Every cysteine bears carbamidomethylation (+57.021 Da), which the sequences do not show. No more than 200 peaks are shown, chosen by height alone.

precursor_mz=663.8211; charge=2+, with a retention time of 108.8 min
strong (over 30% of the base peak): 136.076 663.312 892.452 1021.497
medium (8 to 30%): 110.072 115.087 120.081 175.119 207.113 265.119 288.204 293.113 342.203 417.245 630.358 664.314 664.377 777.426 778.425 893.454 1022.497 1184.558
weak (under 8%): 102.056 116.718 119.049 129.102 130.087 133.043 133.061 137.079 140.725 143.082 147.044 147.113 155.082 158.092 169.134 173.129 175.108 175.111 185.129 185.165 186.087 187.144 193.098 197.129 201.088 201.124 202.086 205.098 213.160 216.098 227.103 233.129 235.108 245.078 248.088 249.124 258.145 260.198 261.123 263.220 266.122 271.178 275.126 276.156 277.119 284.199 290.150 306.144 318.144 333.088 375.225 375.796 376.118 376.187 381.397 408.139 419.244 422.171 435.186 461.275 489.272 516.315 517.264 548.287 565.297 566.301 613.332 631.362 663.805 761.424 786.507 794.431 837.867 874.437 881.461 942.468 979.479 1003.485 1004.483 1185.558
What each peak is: imm. E (102.056), a2 (115.087), imm. F (120.081), imm. Y (136.076), imm. Y iso1 (137.079), b2 (143.082), y1-NH3 (158.092), y1 (175.119), internal AY-CO (207.113), internal AY (235.108), internal ED (245.078), internal YE-CO (265.119), internal YE-CO iso1 (266.122), y2-NH3 (271.178), y2 (288.204), internal YE (293.113), b3 (306.144), internal VQ(deam)L (342.203), internal YED (408.139), y3 (417.245), b4 (435.186), y4 (516.315), y5-NH3 (613.332), y5 (630.358), y5 iso1 (631.362), y6 (777.426), y6 iso1 (778.425), y7-H2O (874.437), y7 (892.452), y7 iso1 (893.454), y8-H2O (1003.485), y8-H2O iso1 (1004.483), y8 (1021.497), y8 iso1 (1022.497), y9 (1184.558), y9 iso1 (1185.558)
Likeliest peptide: AAYEDFNVQ(deam)LR 99%
Elemental formula: C59H87N15O20; Theoretical neutral mass: 1325.6252 Da; Backbone bonds with an ion: 9 of 10; Species: Homo sapiens; Observed mass: 1325.628 Da; Order taken from the database: none

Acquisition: Sample source (organism): Homo sapiens. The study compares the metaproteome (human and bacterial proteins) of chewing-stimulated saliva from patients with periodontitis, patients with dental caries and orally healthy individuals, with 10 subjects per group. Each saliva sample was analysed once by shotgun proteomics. The proteins were cleaved with trypsin. Note that fragmentation was by HCD.